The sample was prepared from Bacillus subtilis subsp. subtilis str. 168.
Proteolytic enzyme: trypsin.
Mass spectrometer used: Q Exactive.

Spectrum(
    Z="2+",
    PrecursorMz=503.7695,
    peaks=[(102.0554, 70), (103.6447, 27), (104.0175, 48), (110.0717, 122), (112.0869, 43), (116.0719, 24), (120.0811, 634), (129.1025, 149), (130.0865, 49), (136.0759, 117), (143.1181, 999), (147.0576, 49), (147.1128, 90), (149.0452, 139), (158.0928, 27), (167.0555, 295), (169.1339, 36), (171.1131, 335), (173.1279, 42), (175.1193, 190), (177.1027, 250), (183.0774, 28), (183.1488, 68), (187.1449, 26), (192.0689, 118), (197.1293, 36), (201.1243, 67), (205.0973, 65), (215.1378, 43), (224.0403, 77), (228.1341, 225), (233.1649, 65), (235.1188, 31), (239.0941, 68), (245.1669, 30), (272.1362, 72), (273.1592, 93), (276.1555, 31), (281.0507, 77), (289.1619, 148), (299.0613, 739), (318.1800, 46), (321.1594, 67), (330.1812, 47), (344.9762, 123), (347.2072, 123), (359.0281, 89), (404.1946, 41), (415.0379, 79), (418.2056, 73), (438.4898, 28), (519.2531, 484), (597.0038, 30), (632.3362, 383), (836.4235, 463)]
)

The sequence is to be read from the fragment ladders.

The precursor at m/z 503.7695, charge 2+, has a neutral mass of 1005.524 Da.

With water plus a proton (19.018) as the starting point, the y ladder from the C-terminus reads:
y1 175.1193: +156.1015 = R
y2 289.1619: +114.0426 = N
y3 418.2056: +129.0437 = E
y4 519.2531: +101.0475 = T
y5 632.3362: +113.0831 = L/I
y7 836.4235: +204.0873 = tentatively F + G, order unknown
From the last y ion up to MH+: 170.11 = tentatively A + V, or G + L/I, order unknown

For the b series, read from the N-terminus and start from a proton (1.007):
b2 171.1131: +170.1058 = tentatively A + V, or G + L/I, order unknown
b3 228.1341: +57.0210 = G

From b 228.1341, y 632.3362 and the neutral mass: 147.07 = F

Together the steps give [170.1058 Da]GFLTENR, with each open stretch written as its mass. L stands for leucine or isoleucine, which have the same mass.

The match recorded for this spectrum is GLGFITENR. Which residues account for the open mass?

170.1058 Da is GL, whose residues add up to 170.106.
Peptide mass: 1005.524 Da (calculated).

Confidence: confident, 99%
Matched peaks: E immonium = 102.0554, R-NH3 immonium = 112.0869, F immonium = 120.0811, a2 = 143.1181, y1-NH3 = 158.0928, b2 = 171.1131, y1 = 175.1193, internal GF-CO = 177.1027, internal IT-CO = 187.1449, internal IT-H2O = 197.1293, internal GF = 205.0973, internal IT = 215.1378, b3 = 228.1341, y2-NH3 = 272.1362, y2 = 289.1619, internal LGF = 318.1800, y3 = 418.2056, y4 = 519.2531, y5 = 632.3362, y7 = 836.4235